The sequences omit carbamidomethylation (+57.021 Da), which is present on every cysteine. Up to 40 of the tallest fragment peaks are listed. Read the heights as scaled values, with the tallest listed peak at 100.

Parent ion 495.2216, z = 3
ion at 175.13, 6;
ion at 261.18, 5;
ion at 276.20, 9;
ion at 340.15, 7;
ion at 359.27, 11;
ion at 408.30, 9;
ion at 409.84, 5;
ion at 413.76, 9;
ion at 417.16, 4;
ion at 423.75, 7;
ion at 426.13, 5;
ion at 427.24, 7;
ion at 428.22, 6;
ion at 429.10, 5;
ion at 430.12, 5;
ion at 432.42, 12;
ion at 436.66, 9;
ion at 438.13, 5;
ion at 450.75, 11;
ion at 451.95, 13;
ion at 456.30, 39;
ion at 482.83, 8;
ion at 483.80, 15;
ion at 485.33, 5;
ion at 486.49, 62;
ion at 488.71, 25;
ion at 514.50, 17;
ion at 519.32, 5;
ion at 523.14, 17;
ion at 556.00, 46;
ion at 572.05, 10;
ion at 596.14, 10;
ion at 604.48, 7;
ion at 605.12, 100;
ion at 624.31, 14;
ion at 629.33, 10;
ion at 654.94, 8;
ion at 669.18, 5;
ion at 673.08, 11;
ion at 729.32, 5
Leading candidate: FKGDRPPCS[+79.9663]PSR (fairly high); FKGDRPPCSPS[+79.9663]R (very low)
Positional isomers that this scan does not fully resolve.
Formula: C59H95N20O21PS; Intensity explained: 36%; Stretches of unproven order: F1-K2, G3-R5, P6-S9
Peak assignments, taking the likeliest candidate: 605.12: y(10) 2+ | 556.00: y(10)-H3PO4 2+ | 514.50: b(9)-H3PO4 2+ | 359.27: y(3) | 408.30: b(10) 3+ | 276.20: b(2) | 604.48: b(5) | 175.13: y(1)

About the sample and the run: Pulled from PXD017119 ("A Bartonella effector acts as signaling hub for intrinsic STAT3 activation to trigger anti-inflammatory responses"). Species sampled: Mus musculus. Recorded for this sample: strain: JAWS II; extract: TiO2 phosphopeptide enrichment. Measurements were performed with LTQ Orbitrap Elite as the instrument. Fragment m/z values are accurate only to about 0.5.